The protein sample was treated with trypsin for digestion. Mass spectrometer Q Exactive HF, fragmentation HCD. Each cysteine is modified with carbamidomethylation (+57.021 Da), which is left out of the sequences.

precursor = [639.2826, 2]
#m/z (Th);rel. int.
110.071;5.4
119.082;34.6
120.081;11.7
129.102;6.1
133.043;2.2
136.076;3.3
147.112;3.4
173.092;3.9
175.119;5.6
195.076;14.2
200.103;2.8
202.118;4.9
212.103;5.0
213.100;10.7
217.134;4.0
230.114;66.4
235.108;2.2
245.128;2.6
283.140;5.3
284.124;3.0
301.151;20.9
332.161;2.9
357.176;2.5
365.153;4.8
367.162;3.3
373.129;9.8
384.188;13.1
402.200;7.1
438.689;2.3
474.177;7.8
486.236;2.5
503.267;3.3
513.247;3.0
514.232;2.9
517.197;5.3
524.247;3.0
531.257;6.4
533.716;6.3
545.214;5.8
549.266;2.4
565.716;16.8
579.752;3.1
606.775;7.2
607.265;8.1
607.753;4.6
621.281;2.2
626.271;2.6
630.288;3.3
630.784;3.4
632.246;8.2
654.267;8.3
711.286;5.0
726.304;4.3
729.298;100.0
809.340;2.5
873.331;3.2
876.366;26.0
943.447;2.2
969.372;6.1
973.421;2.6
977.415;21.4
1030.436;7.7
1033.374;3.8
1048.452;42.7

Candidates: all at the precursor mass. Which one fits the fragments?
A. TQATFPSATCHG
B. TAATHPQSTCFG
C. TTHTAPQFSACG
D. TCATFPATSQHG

A fits best.

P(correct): 99%
Identified fragments: y7 729.298; b2 230.114; y10 1048.452; y8 876.366; y9 977.415; b3 301.151; b4-H2O 384.188; imm(F) 120.081; y2 213.100; y3 373.129; int PSATCH 654.267; y6 632.246; y4 474.177; y10-H2O 1030.436; b4 402.200; b5-H2O 531.257; y5 545.214; imm(H) 110.071; b3-H2O 283.140; y7-H2O 711.286; b2-H2O 212.103; a2 202.118; y7(2+) 365.153; int FP-CO 217.134; int AT 173.092; y11-H2O(2+) 579.752; b3-NH3 284.124; int FPS 332.161; int QA 200.103; int FP 245.128; int PSAT 357.176; b5 549.266; y8(2+) 438.689; imm(C(cam)) 133.043